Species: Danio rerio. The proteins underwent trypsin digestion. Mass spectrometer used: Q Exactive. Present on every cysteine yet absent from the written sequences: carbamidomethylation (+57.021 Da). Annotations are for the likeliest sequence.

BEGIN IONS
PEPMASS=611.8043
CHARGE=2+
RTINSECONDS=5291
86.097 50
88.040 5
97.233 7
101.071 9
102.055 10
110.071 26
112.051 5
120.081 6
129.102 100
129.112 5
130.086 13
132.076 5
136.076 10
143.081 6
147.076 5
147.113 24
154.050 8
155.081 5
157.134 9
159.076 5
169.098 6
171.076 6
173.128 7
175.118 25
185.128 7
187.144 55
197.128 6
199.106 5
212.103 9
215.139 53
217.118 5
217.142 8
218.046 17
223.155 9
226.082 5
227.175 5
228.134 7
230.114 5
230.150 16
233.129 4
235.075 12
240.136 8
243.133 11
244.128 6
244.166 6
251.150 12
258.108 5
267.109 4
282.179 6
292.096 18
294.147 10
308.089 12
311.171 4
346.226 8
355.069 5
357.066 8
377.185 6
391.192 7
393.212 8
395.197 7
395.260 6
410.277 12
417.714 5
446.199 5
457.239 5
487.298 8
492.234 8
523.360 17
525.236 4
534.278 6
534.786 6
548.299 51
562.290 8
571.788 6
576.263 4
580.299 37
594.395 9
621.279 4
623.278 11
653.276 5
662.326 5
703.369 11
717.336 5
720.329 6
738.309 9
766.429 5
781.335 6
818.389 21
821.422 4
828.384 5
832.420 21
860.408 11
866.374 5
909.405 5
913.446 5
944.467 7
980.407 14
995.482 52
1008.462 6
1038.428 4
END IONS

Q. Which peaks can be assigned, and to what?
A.
| m/z | ion |
|---|---|
| 147.11 | y1 +K |
| 294.15 | y2 +M[Oxidation] |
| 395.20 | y3 +T |
| 653.28 | y5 +EE |
| 781.34 | y6 +Q |
| 909.41 | y7 +Q |
| 1008.46 | y8 +V |
| 215.14 | b2 +TL |
| 129.10 | y1-H2O |
| 130.09 | y1-NH3 |
| 230.15 | y2-CH4SO |
| 377.19 | y3-H2O |
| 717.34 | y6-CH4SO |
| 446.20 | y7-H2O²⁺ |
| 944.47 | y8-CH4SO |
| 197.13 | b2-H2O |
| 187.14 | a2 |
| 86.10 | Imm-L/I |
| 101.07 | Imm-Q |
| 102.06 | Imm-E |

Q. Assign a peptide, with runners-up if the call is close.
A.
1) TLVQQEETM[Oxidation]K | firm